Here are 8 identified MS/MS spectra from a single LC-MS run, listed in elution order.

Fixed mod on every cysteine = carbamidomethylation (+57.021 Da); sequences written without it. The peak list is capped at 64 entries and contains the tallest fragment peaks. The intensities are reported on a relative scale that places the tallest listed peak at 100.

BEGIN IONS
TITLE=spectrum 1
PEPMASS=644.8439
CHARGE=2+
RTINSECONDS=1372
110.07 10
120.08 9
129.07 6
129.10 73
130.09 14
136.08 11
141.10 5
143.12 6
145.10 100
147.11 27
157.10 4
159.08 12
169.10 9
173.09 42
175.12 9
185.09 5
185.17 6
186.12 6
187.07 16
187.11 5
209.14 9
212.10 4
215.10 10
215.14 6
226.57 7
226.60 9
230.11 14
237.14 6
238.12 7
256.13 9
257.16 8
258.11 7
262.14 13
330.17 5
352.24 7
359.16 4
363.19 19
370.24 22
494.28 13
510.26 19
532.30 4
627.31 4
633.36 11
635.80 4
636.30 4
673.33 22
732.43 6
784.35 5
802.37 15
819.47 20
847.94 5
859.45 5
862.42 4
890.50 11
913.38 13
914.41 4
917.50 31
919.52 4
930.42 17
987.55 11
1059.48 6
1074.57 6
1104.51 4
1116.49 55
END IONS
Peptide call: VDSPASVTAQSVK
Assignment confidence: 99%
Bonds covered: 7 of 12 | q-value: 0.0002
Explained peaks: 129.10: y(1)-H2O; 147.11: y(1); 819.47: y(8); 130.09: y(1)-NH3; 494.28: y(10)^2; 987.55: y(10); 633.36: y(6); 890.50: y(9); 215.10: b(2); 732.43: y(7); 1074.57: y(11); 187.11: a(2)

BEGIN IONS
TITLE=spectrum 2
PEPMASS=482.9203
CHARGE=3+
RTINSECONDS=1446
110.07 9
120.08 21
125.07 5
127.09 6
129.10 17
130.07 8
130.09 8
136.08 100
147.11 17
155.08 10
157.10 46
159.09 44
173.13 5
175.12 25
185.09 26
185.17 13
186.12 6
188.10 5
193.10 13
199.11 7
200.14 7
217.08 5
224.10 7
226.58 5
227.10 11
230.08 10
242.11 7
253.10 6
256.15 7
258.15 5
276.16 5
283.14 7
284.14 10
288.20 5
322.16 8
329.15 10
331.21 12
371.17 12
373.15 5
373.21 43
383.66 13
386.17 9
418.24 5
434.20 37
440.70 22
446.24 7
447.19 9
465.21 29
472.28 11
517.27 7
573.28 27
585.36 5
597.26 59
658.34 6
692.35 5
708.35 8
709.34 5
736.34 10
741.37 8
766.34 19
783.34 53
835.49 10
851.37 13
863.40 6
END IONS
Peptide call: KTELLTDEADGVR
Assignment confidence: 90%
Bonds covered: 6 of 12 | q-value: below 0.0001 | Taxon: Arabidopsis thaliana
Explained peaks: 175.12: y(1); 331.21: y(3); 472.28: b(4); 517.27: y(5); 446.24: y(4); 585.36: b(5)

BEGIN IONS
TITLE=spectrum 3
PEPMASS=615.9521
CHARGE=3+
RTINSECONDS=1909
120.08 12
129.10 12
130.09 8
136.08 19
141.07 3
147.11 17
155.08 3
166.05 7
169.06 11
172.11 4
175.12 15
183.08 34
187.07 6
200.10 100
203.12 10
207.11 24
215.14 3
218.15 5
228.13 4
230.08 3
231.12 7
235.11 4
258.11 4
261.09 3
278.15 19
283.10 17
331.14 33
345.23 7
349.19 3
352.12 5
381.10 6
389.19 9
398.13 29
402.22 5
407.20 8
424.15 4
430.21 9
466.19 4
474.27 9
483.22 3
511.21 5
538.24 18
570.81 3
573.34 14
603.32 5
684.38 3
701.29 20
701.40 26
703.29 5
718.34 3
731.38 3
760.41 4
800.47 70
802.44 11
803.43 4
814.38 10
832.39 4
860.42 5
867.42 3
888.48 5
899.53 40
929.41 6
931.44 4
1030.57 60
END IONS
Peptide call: KYEVEMAYNDGELER
Assignment confidence: 90%
Bonds covered: 4 of 14 | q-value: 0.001
Explained peaks: 136.08: immonium Y; 175.12: y(1); 814.38: y(7)-H2O; 603.32: y(5); 832.39: y(7); 718.34: y(6)

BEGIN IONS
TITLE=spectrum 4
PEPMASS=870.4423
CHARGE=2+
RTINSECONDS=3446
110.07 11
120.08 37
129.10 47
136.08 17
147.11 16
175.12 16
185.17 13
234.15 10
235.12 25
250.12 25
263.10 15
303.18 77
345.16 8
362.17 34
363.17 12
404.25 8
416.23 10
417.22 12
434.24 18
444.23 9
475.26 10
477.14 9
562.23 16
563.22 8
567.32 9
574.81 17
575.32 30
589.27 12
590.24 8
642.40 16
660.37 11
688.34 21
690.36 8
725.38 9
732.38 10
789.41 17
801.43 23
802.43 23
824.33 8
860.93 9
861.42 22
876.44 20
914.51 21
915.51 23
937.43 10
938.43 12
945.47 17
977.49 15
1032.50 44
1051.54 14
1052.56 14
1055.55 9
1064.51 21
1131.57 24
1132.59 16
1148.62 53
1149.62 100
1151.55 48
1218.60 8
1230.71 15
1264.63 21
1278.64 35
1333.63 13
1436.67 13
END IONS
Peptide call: FGTGVFVSGYSASFVSK
Assignment confidence: 99%
Bonds covered: 9 of 16 | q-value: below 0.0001
Explained peaks: 129.10: y(1)-H2O; 1032.50: y(10); 120.08: immonium F; 1278.64: y(12); 1131.57: y(11); 945.47: y(9); 136.08: immonium Y; 147.11: y(1); 363.17: b(4); 234.15: y(2); 725.38: y(7); 444.23: b(5)-H2O; 567.32: y(5); 690.36: b(7)-H2O; 345.16: b(4)-H2O
Apparently also in the isolation window: NYKDYFEFVEGSIK, charge 2, m/z 869.93; its peaks: 404.25: y(4); 1055.55: y(9); 1218.60: y(10); 1333.63: y(11)

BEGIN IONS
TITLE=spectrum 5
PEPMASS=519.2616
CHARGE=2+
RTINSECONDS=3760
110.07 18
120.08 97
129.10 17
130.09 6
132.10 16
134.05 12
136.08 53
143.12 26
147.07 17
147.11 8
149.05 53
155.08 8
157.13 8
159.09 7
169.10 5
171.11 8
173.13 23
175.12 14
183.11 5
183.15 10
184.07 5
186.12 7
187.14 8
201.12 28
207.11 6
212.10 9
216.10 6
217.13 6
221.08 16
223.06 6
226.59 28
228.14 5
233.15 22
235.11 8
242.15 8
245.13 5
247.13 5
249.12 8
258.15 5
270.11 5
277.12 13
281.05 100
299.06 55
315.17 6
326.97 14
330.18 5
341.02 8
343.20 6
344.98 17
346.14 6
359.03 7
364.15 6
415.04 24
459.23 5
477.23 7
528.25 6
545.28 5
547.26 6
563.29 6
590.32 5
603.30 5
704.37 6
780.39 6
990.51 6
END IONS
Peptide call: FESLINSLD
Assignment confidence: 99%
Bonds covered: 7 of 8 | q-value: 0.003
Explained peaks: 120.08: immonium F; 277.12: b(2); 134.05: y(1); 249.12: a(2); 477.23: b(4); 364.15: b(3); 704.37: b(6); 346.14: b(3)-H2O; 459.23: b(4)-H2O; 247.13: y(2); 590.32: b(5)

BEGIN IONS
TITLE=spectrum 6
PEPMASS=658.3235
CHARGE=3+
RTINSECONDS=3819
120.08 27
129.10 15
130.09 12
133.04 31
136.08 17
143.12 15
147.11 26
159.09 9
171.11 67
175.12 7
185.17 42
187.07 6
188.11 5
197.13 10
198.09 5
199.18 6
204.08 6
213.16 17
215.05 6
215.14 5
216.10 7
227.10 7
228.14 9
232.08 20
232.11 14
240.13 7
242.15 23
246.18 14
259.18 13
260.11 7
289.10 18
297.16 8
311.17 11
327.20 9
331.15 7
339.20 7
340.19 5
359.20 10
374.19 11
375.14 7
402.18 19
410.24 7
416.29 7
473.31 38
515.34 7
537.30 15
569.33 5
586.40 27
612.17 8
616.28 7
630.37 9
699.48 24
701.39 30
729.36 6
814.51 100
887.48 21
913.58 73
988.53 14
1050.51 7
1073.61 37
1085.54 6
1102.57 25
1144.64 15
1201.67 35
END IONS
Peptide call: EGLLEAFYGVYEKDPDK
Assignment confidence: 90%
Bonds covered: 4 of 16 | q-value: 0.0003
Explained peaks: 120.08: immonium F; 147.11: y(1); 136.08: immonium Y; 129.10: y(1)-H2O; 130.09: y(1)-NH3; 359.20: y(3); 1050.51: y(9); 187.07: b(2)
Apparently also in the isolation window: LGACVDLLGGLVK, charge 2, m/z 657.88; its peaks: 171.11: b(2); 242.15: b(3); 246.18: y(2); 586.40: y(6); 616.28: b(6); 699.48: y(7); 729.36: b(7); 814.51: y(8); 913.58: y(9); 1073.61: y(10); 1144.64: y(11); 1201.67: y(12)

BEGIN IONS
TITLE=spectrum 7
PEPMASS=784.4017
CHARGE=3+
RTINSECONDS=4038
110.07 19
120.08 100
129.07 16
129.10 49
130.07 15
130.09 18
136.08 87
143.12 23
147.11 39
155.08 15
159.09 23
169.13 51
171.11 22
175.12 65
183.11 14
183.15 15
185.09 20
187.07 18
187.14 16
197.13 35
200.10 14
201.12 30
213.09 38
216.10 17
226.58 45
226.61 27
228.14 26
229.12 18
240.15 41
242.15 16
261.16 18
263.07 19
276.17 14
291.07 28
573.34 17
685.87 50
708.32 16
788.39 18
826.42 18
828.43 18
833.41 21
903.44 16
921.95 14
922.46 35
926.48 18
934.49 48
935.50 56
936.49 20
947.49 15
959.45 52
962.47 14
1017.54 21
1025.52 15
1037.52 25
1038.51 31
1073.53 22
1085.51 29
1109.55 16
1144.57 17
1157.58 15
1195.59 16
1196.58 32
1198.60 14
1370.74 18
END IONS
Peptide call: MGRPVAVDAGAQLYTILEMCR
Assignment confidence: 90%
Bonds covered: 7 of 20 | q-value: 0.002
Explained peaks: 136.08: immonium Y; 175.12: y(1); 934.49: b(18)-H2O^2; 922.46: y(7); 1085.51: y(8); 826.42: b(8); 708.32: y(5); 1025.52: b(11); 1198.60: y(9); 200.10: int. AGA

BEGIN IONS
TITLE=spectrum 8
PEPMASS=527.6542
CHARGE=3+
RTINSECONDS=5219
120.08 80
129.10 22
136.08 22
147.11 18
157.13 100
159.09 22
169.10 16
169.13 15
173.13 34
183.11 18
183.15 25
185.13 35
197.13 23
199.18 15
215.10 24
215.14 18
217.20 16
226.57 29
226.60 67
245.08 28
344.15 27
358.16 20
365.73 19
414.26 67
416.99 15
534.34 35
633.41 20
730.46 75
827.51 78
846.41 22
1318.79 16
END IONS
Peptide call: AIVDEILPPVFLVR
Assignment confidence: 90%
Bonds covered: 5 of 13 | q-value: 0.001
Explained peaks: 157.13: a(2); 120.08: immonium F; 827.51: y(7); 730.46: y(6); 414.26: y(7)^2; 534.34: y(4); 185.13: b(2); 245.08: int. DE; 344.15: int. VDE; 215.10: int. VD; 197.13: int. PV; 633.41: y(5); 358.16: int. DEI; 365.73: y(6)^2; 169.13: int. PV-CO

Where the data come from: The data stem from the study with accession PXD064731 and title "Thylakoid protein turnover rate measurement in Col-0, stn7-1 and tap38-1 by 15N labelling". This one is from Arabidopsis thaliana. Sample conditions: strain: Col-0; genotype: wild type; treatment: 15N metabolic labelling. The enzyme used for digestion was trypsin. How were the spectra acquired? On Orbitrap Exploris 240, using HCD.